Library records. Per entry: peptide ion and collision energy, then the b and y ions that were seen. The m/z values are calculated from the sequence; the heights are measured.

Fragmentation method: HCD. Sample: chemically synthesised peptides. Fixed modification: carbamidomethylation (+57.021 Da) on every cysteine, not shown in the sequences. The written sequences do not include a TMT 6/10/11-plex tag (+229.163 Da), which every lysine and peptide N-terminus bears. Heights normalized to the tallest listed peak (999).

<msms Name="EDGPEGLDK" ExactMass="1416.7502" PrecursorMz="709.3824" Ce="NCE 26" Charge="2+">
<mz>359.213 376.276 474.240 491.303 531.261 604.387 661.408 757.357 790.451 887.504 927.462 944.525 1042.489 1059.552</mz>
<intensity>160 689 999 80 100 30 270 240 20 100 60 859 529 140</intensity>
<annotation>"b(1)" "y(1)" "b(2)" "y(2)" "b(3)" "y(3)" "y(4)" "b(5)" "y(5)" "y(6)" "b(7)" "y(7)" "b(8)" "y(8)"</annotation>
</msms>

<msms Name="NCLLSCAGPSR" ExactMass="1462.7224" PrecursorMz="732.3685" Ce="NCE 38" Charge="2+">
<mz>175.119 262.151 344.213 359.204 416.225 504.244 617.328 647.293 730.412 734.325 817.444 847.409 960.493 977.475 1048.512 1105.533 1120.524 1289.618</mz>
<intensity>999 80 330 300 290 500 539 130 509 310 240 260 300 240 190 250 240 140</intensity>
<annotation>"y(1)" "y(2)" "b(1)" "y(3)" "y(4)" "b(2)" "b(3)" "y(6)" "b(4)" "y(7)" "b(5)" "y(8)" "y(9)" "b(6)" "b(7)" "b(8)" "y(10)" "b(10)"</annotation>
</msms>

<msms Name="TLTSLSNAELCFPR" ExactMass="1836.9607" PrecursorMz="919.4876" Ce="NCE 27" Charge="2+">
<mz>175.119 272.172 331.218 419.240 444.302 545.350 579.271 632.382 692.355 745.466 821.397 832.498 892.435 946.541 1006.477 1017.578 1093.510 1146.620 1206.594 1259.704 1293.626 1394.673 1419.735 1507.757 1566.803</mz>
<intensity>150 356 999 260 848 753 192 410 807 643 110 260 164 192 192 164 534 506 150 137 260 356 110 178 110</intensity>
<annotation>"y(1)" "y(2)" "b(1)" "y(3)" "b(2)" "b(3)" "y(4)" "b(4)" "y(5)" "b(5)" "y(6)" "b(6)" "y(7)" "b(7)" "y(8)" "b(8)" "y(9)" "b(9)" "y(10)" "b(10)" "y(11)" "y(12)" "b(11)" "y(13)" "b(12)"</annotation>
</msms>

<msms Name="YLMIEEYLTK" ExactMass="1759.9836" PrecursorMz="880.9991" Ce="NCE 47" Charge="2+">
<mz>376.276 393.234 477.323 506.318 590.407 637.358 750.442 753.471 879.485 882.513 1008.527 1011.556</mz>
<intensity>240 999 200 749 80 519 140 40 170 20 100 20</intensity>
<annotation>"y(1)" "b(1)" "y(2)" "b(2)" "y(3)" "b(3)" "b(4)" "y(4)" "b(5)" "y(5)" "b(6)" "y(6)"</annotation>
</msms>

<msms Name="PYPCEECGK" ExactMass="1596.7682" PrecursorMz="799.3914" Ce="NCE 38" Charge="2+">
<mz>327.223 376.276 433.297 490.286 593.328 722.370 851.413 876.412 1005.455 1011.444 1108.496 1165.486 1271.560</mz>
<intensity>40 270 220 749 250 200 130 110 110 60 999 70 80</intensity>
<annotation>"b(1)" "y(1)" "y(2)" "b(2)" "y(3)" "y(4)" "y(5)" "b(5)" "b(6)" "y(6)" "y(7)" "b(7)" "y(8)"</annotation>
</msms>

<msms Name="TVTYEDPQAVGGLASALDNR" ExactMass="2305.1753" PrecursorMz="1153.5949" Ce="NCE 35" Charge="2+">
<mz>175.119 289.162 331.218 404.189 430.286 517.273 531.334 588.310 675.342 694.397 746.379 823.440 859.463 916.485 938.467 973.506 1035.520 1072.575 1143.612 1163.578 1234.615 1271.670 1333.684 1368.723 1390.705 1447.727 1483.750 1560.811 1612.792 1631.848 1775.856 1876.904 1975.972</mz>
<intensity>50 420 190 30 170 20 170 30 40 90 40 130 10 30 799 140 10 60 60 60 70 20 80 999 20 20 70 10 40 20 40 50 20</intensity>
<annotation>"y(1)" "y(2)" "b(1)" "y(3)" "b(2)" "y(4)" "b(3)" "y(5)" "y(6)" "b(4)" "y(7)" "b(5)" "y(8)" "y(9)" "b(6)" "y(10)" "b(7)" "y(11)" "y(12)" "b(8)" "b(9)" "y(13)" "b(10)" "y(14)" "b(11)" "b(12)" "y(15)" "b(13)" "y(16)" "b(14)" "y(17)" "y(18)" "y(19)"</annotation>
</msms>

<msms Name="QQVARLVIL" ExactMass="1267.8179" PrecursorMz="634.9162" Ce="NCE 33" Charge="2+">
<mz>132.102 245.186 358.229 406.751 463.293 486.287 512.827 569.369 585.356 656.393 684.477 783.545 911.604 1024.646 1137.731</mz>
<intensity>30 180 280 340 190 120 949 999 190 70 70 100 220 70 20</intensity>
<annotation>"y(1)" "y(2)" "b(1)" "b(5)++" "b(6)++" "b(2)" "b(7)++" "b(8)++" "b(3)" "b(4)" "y(6)" "y(7)" "y(8)" "b(7)" "b(8)"</annotation>
</msms>

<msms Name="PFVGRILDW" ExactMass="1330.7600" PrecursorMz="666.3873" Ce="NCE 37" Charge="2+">
<mz>205.097 320.124 393.745 450.287 474.291 506.829 564.342 573.360 630.381 759.415 858.483 899.566 1005.552</mz>
<intensity>90 50 110 40 100 100 559 999 50 30 50 30 40</intensity>
<annotation>"y(1)" "y(2)" "b(5)++" "b(6)++" "b(2)" "b(7)++" "b(8)++" "b(3)" "b(4)" "y(6)" "y(7)" "b(6)" "y(8)"</annotation>
</msms>

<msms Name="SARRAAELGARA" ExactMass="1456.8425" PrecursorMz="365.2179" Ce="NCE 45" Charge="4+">
<mz>234.152 246.156 257.831 272.674 281.510 317.202 324.524 350.724 362.219 374.215 381.226 386.243 388.239 421.762 457.762 486.283 487.299 542.825 544.340 571.331 616.341 687.378 758.416</mz>
<intensity>270 260 40 200 50 300 210 30 10 999 60 40 150 60 10 80 220 30 130 60 80 90 20</intensity>
<annotation>"b(4)+++" "y(2)" "b(5)+++" "b(3)++" "b(6)+++" "b(1)" "b(7)+++" "b(4)++" "b(8)+++" "y(4)" "b(9)+++" "b(5)++" "b(2)" "b(6)++" "y(9)++" "b(7)++" "y(5)" "b(8)++" "b(3)" "y(11)++" "y(6)" "y(7)" "y(8)"</annotation>
</msms>

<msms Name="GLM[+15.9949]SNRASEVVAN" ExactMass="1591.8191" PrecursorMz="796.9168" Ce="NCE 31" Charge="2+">
<mz>133.061 204.098 287.192 400.276 452.747 488.266 547.311 596.303 645.837 695.372 730.890 748.386 845.448 1046.522 1290.667</mz>
<intensity>40 80 80 120 80 40 80 480 639 999 879 40 40 40 40</intensity>
<annotation>"y(1)" "y(2)" "b(1)" "b(2)" "b(6)++" "b(7)++" "b(3)" "b(9)++" "b(10)++" "b(11)++" "b(12)++" "b(5)" "y(8)" "y(10)" "b(10)"</annotation>
</msms>

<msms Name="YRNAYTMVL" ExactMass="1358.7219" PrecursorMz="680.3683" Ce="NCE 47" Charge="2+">
<mz>132.102 231.170 367.711 393.234 449.243 499.766 549.335 565.287 663.378 734.415 998.526</mz>
<intensity>325 375 650 700 999 650 350 150 375 300 375</intensity>
<annotation>"y(1)" "y(2)" "b(4)++" "b(1)" "b(5)++" "b(6)++" "b(2)" "b(7)++" "b(3)" "b(4)" "b(6)"</annotation>
</msms>

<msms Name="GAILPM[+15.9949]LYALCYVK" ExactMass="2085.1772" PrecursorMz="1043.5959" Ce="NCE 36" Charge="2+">
<mz>287.192 358.229 376.276 471.313 475.344 584.397 638.407 681.450 798.438 828.485 911.522 941.569 982.559 1104.632 1145.623 1175.670 1258.707 1288.754 1502.795</mz>
<intensity>90 460 380 999 170 909 150 20 230 40 120 30 130 20 80 20 40 20 20</intensity>
<annotation>"b(1)" "b(2)" "y(1)" "b(3)" "y(2)" "b(4)" "y(3)" "b(5)" "y(4)" "b(6)" "y(5)" "b(7)" "y(6)" "b(8)" "y(7)" "b(9)" "y(8)" "b(10)" "y(10)"</annotation>
</msms>

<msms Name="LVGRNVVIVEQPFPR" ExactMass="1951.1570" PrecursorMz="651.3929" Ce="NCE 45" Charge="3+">
<mz>175.119 210.124 258.650 272.172 328.226 343.254 385.248 419.240 434.782 442.323 484.316 499.344 516.293 540.858 590.392 644.352 654.914 718.943 767.469 769.488 773.394 805.462 868.557 872.462 889.530 967.625 985.547 1080.709 1084.615 1179.777 1183.683 1297.726 1308.820 1436.879</mz>
<intensity>483 32 16 580 419 580 370 97 338 451 886 258 612 999 677 419 774 210 16 48 290 32 81 451 16 226 564 145 370 48 129 145 145 32</intensity>
<annotation>"y(1)" "y(3)++" "y(4)++" "y(2)" "b(4)++" "b(1)" "b(5)++" "y(3)" "b(6)++" "b(2)" "b(7)++" "b(3)" "y(4)" "b(8)++" "b(9)++" "y(5)" "b(10)++" "b(11)++" "b(12)++" "b(5)" "y(6)" "y(14)++" "b(6)" "y(7)" "b(14)++" "b(7)" "y(8)" "b(8)" "y(9)" "b(9)" "y(10)" "y(11)" "b(10)" "b(11)"</annotation>
</msms>

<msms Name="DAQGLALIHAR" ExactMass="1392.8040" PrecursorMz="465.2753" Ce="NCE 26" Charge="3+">
<mz>175.119 192.111 246.156 248.653 305.195 340.714 383.215 397.256 416.234 425.767 489.796 496.299 544.293 574.835 601.314 609.383 680.420 714.398 785.435 850.526 898.520 1011.604</mz>
<intensity>90 100 90 110 190 310 430 30 50 40 20 589 120 30 999 490 619 330 450 50 170 40</intensity>
<annotation>"y(1)" "y(3)++" "y(2)" "y(4)++" "y(5)++" "y(6)++" "y(3)" "y(7)++" "b(2)" "y(8)++" "y(9)++" "y(4)" "b(3)" "b(9)++" "b(4)" "y(5)" "y(6)" "b(5)" "b(6)" "y(8)" "b(7)" "b(8)"</annotation>
</msms>